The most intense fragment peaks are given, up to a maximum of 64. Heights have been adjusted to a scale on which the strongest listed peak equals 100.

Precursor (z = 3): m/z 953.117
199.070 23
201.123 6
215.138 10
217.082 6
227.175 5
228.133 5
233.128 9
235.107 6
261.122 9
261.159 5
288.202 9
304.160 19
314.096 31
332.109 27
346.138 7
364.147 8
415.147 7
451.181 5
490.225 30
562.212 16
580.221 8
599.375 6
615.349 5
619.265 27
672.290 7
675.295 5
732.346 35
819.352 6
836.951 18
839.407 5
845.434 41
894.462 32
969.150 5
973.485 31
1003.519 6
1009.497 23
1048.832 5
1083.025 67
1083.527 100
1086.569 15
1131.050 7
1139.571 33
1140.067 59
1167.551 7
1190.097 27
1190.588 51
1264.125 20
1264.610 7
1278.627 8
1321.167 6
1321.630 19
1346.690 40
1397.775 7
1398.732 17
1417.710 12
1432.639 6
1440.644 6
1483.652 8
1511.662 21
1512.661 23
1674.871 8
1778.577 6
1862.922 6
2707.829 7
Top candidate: DTDFTIFDDDRVAPYLQLIEGEER, probability 99%
Modified residues: none | Chemical formula: C126H189N31O45 | Bond coverage: 17 of 23 | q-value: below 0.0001 | Order not fixed by the main ion series: D1-T2, R11-V12, P14-Y15, G21-E22, E23-R24
Identified fragments:
y2 304.160
y4 490.225
y5 619.265
y6 732.346
y7 845.434
y8 973.485
y9 1086.569
y11 1346.690
y12 1417.710
y14++ 836.951
y15++ 894.462
y17++ 1009.497
y18++ 1083.025
y19++ 1139.571
y20++ 1190.097
b2 217.082
b3 332.109
b5 580.221
b12 1440.644
b13 1511.662
y19-NH3++ 1131.050
b2-H2O 199.070
b3-H2O 314.096
b5-H2O 562.212
b6-H2O 675.295
internal TI 215.138
internal LI 227.175
internal PY-CO 233.128
internal PY 261.122
internal IF 261.159
internal TDF-H2O 346.138
internal TDF 364.147
internal PYLQL 615.349
y18++ isotope 1083.527
y19++ isotope 1140.067
b13 isotope 1512.661

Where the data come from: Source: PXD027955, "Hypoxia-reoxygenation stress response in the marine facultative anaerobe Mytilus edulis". Organism: Mytilus edulis. Experimental condition: material: digestive gland mitochondria; extract: phosphoprotein enrichment; treatment: normoxic control. Cleaved with trypsin. Acquisition was done on Q Exactive.